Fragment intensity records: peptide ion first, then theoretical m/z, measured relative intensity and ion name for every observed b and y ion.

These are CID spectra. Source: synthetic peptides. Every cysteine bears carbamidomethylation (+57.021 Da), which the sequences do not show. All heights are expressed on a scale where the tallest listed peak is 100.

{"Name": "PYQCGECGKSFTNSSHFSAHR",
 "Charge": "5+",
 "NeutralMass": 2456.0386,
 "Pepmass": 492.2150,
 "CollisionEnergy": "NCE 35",
 "peaks": {"175.119": [4, "y1"], "252.130": [1, "y6(3+)"], "261.123": [10, "b2"], "281.140": [3, "y7(3+)"], "309.161": [3, "y5(2+)"], "310.151": [6, "y8(3+)"], "312.178": [17, "y2"], "348.165": [14, "y9(3+)"], "377.691": [16, "y6(2+)"], "381.848": [12, "y10(3+)"], "383.215": [41, "y3"], "389.182": [34, "b3"], "421.207": [29, "y7(2+)"], "459.881": [23, "y12(3+)"], "464.723": [52, "y8(2+)"], "470.247": [24, "y4"], "502.580": [2, "y13(3+)"], "521.587": [100, "y14(3+)"], "521.744": [100, "y9(2+)"], "540.716": [10, "b9(2+)"], "549.213": [37, "b4"], "572.268": [26, "y10(2+)"], "584.232": [18, "b10(2+)"], "606.234": [40, "b5"], "614.251": [8, "b16(3+)"], "617.315": [16, "y5"], "617.945": [43, "y16(3+)"], "636.952": [28, "y17(3+)"], "657.766": [17, "b11(2+)"], "663.274": [8, "b17(3+)"], "689.318": [10, "y12(2+)"], "690.295": [12, "y18(3+)"], "692.284": [14, "b18(3+)"], "708.290": [9, "b12(2+)"], "735.277": [16, "b6"], "753.366": [3, "y13(2+)"], "754.374": [3, "y6"], "761.650": [1, "b20(3+)"], "781.877": [2, "y14(2+)"], "787.336": [1, "y20(3+)"], "841.406": [1, "y7"], "852.343": [1, "b15(2+)"], "895.307": [4, "b7"], "928.438": [1, "y8"], "952.329": [1, "b8"], "1141.971": [1, "b20(2+)"], "1167.456": [1, "b10"]}}

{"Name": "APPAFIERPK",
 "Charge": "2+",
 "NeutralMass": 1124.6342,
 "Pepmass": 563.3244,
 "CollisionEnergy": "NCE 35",
 "peaks": {"169.097": [6, "b2"], "244.166": [5, "y2"], "266.150": [6, "b3"], "337.187": [8, "b4"], "395.235": [1, "y6(2+)"], "400.267": [14, "y3"], "441.745": [1, "b8(2+)"], "479.279": [55, "y8(2+)"], "484.255": [13, "b5"], "490.272": [1, "b9(2+)"], "527.806": [83, "y9(2+)"], "529.309": [16, "y4"], "597.340": [9, "b6"], "642.393": [19, "y5"], "726.382": [12, "b7"], "789.462": [23, "y6"], "860.499": [9, "y7"], "882.483": [15, "b8"], "957.552": [100, "y8"], "979.536": [1, "b9"], "1054.604": [1, "y9"]}}

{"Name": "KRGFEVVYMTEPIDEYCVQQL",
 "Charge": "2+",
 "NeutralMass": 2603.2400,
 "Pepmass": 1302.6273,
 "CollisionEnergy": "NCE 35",
 "peaks": {"388.219": [3, "y3"], "487.287": [2, "y4"], "489.293": [2, "b4"], "606.316": [1, "b10(2+)"], "618.336": [14, "b5"], "647.318": [6, "y5"], "717.404": [14, "b6"], "719.363": [2, "b12(2+)"], "810.381": [6, "y6"], "816.473": [35, "b7"], "833.419": [3, "b14(2+)"], "939.424": [7, "y7"], "979.472": [34, "b16(2+)"], "979.536": [34, "b8"], "1054.451": [2, "y8"], "1059.487": [10, "b17(2+)"], "1110.576": [32, "b9"], "1167.535": [6, "y9"], "1173.051": [10, "b19(2+)"], "1211.624": [15, "b10"], "1237.080": [5, "b20(2+)"], "1238.580": [17, "y20(2+)"], "1264.588": [52, "y10"], "1340.667": [100, "b11"], "1393.630": [6, "y11"], "1437.719": [2, "b12"], "1494.678": [8, "y12"], "1550.804": [11, "b13"], "1625.719": [4, "y13"], "1665.830": [39, "b14"], "1788.782": [5, "y14"], "1794.873": [6, "b15"], "1887.850": [1, "y15"], "1957.936": [5, "b16"], "1986.919": [1, "y16"]}}

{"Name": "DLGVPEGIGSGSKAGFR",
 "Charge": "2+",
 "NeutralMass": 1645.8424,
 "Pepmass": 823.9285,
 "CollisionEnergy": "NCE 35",
 "peaks": {"229.118": [1, "b2"], "286.140": [8, "b3"], "322.187": [1, "y2"], "379.209": [1, "y3"], "385.208": [4, "b4"], "405.217": [1, "y8(2+)"], "450.246": [2, "y4"], "482.261": [1, "b5"], "490.270": [1, "y10(2+)"], "518.780": [3, "y11(2+)"], "578.341": [1, "y5"], "583.302": [2, "y12(2+)"], "599.309": [1, "b13(2+)"], "611.304": [2, "b6"], "631.828": [100, "y13(2+)"], "663.338": [1, "b15(2+)"], "665.373": [2, "y6"], "668.325": [1, "b7"], "681.362": [4, "y14(2+)"], "709.873": [13, "y15(2+)"], "722.394": [4, "y7"], "736.873": [1, "b16(2+)"], "766.415": [33, "y16(2+)"], "781.409": [5, "b8"], "809.426": [5, "y8"], "838.430": [1, "b9"], "866.448": [21, "y9"], "925.463": [1, "b10"], "979.532": [3, "y10"], "982.484": [2, "b11"], "1036.553": [10, "y11"], "1069.516": [1, "b12"], "1165.596": [3, "y12"], "1197.611": [1, "b13"], "1262.649": [77, "y13"], "1268.648": [1, "b14"], "1325.670": [1, "b15"], "1361.717": [1, "y14"], "1418.739": [1, "y15"], "1472.738": [1, "b16"]}}

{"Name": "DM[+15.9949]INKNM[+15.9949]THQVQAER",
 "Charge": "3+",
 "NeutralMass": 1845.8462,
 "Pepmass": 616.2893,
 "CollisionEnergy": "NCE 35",
 "peaks": {"175.119": [4, "y1"], "188.103": [1, "y3(2+)"], "252.132": [1, "y4(2+)"], "263.070": [26, "b2"], "304.162": [3, "y2"], "375.199": [11, "y3"], "376.154": [15, "b3"], "434.225": [30, "y7(2+)"], "440.189": [3, "b7(2+)"], "484.749": [8, "y8(2+)"], "490.197": [6, "b4"], "503.257": [35, "y4"], "558.267": [31, "y9(2+)"], "559.242": [45, "b9(2+)"], "602.326": [96, "y5"], "615.288": [1, "y10(2+)"], "672.805": [10, "b11(2+)"], "679.336": [41, "y11(2+)"], "730.384": [72, "y6"], "732.334": [8, "b6"], "736.357": [95, "y12(2+)"], "736.835": [95, "b12(2+)"], "772.353": [9, "b13(2+)"], "792.899": [100, "y13(2+)"], "836.875": [38, "b14(2+)"], "866.417": [2, "y14(2+)"], "867.443": [19, "y7"], "879.370": [5, "b7"], "968.491": [6, "y8"], "980.418": [6, "b8"], "1115.526": [1, "y9"], "1117.476": [2, "b9"], "1229.569": [1, "y10"], "1245.535": [1, "b10"]}}

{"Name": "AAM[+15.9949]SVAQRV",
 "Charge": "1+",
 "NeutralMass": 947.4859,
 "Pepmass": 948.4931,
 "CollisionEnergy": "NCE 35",
 "peaks": {"402.246": [9, "y3"], "473.283": [17, "y4"], "476.217": [19, "b5"], "547.254": [3, "b6"], "572.352": [28, "y5"], "659.383": [23, "y6"], "675.313": [12, "b7"], "806.419": [5, "y7"], "831.414": [100, "b8"], "877.456": [7, "y8"]}}

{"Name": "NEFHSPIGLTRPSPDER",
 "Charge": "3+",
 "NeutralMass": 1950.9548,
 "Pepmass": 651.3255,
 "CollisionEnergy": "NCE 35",
 "peaks": {"210.098": [1, "y3(2+)"], "244.093": [3, "b2"], "264.614": [1, "b4(2+)"], "302.140": [1, "y5(2+)"], "304.162": [43, "y2"], "308.130": [1, "b5(2+)"], "350.667": [1, "y6(2+)"], "391.161": [5, "b3"], "413.198": [1, "b7(2+)"], "419.188": [1, "y3"], "428.717": [1, "y7(2+)"], "479.241": [1, "y8(2+)"], "498.251": [1, "b9(2+)"], "516.241": [1, "y4"], "528.220": [5, "b4"], "535.783": [1, "y9(2+)"], "548.775": [1, "b10(2+)"], "603.273": [1, "y5"], "615.252": [9, "b5"], "620.836": [4, "y11(2+)"], "626.825": [3, "b11(2+)"], "700.326": [3, "y6"], "825.389": [100, "b7"], "856.427": [4, "y7"], "882.410": [1, "b8"], "919.463": [1, "y16(2+)"], "957.475": [1, "y8"], "995.495": [1, "b9"], "1096.542": [1, "b10"], "1240.664": [1, "y11"], "1252.643": [1, "b11"], "1424.749": [1, "y13"]}}

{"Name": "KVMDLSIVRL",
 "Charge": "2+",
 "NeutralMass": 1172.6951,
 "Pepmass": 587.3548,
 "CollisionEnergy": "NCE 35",
 "peaks": {"228.171": [7, "b2"], "288.203": [7, "y2"], "294.165": [1, "b5(2+)"], "294.197": [1, "y5(2+)"], "350.739": [1, "y6(2+)"], "359.211": [6, "b3"], "387.271": [12, "y3"], "394.223": [1, "b7(2+)"], "408.253": [1, "y7(2+)"], "474.238": [57, "b4"], "500.355": [13, "y4"], "521.807": [70, "b9(2+)"], "523.307": [1, "y9(2+)"], "587.322": [1, "b5"], "587.388": [1, "y5"], "674.354": [4, "b6"], "700.472": [64, "y6"], "787.438": [6, "b7"], "815.499": [37, "y7"], "886.507": [6, "b8"], "946.539": [100, "y8"], "1042.608": [1, "b9"], "1045.607": [59, "y9"]}}

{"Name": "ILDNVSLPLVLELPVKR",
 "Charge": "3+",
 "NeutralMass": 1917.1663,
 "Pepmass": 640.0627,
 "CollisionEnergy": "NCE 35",
 "peaks": {"227.175": [4, "b2"], "250.171": [1, "y4(2+)"], "303.214": [1, "y2"], "306.713": [1, "y5(2+)"], "342.202": [3, "b3"], "371.235": [1, "y6(2+)"], "402.282": [1, "y3"], "427.777": [1, "y7(2+)"], "456.245": [2, "b4"], "477.311": [1, "y8(2+)"], "499.335": [5, "y4"], "533.853": [1, "y9(2+)"], "555.314": [16, "b5"], "582.379": [13, "y10(2+)"], "612.419": [11, "y5"], "642.346": [1, "b6"], "682.437": [78, "y12(2+)"], "731.971": [9, "y13(2+)"], "741.462": [2, "y6"], "755.430": [1, "b7"], "788.993": [15, "y14(2+)"], "846.506": [100, "y15(2+)"], "852.483": [2, "b8"], "854.546": [10, "y7"], "872.535": [1, "b16(2+)"], "903.048": [13, "y16(2+)"], "953.614": [1, "y8"], "965.567": [1, "b9"], "1064.635": [1, "b10"], "1066.698": [1, "y9"], "1163.751": [1, "y10"], "1177.719": [1, "b11"], "1306.762": [1, "b12"], "1363.867": [1, "y12"], "1419.846": [1, "b13"]}}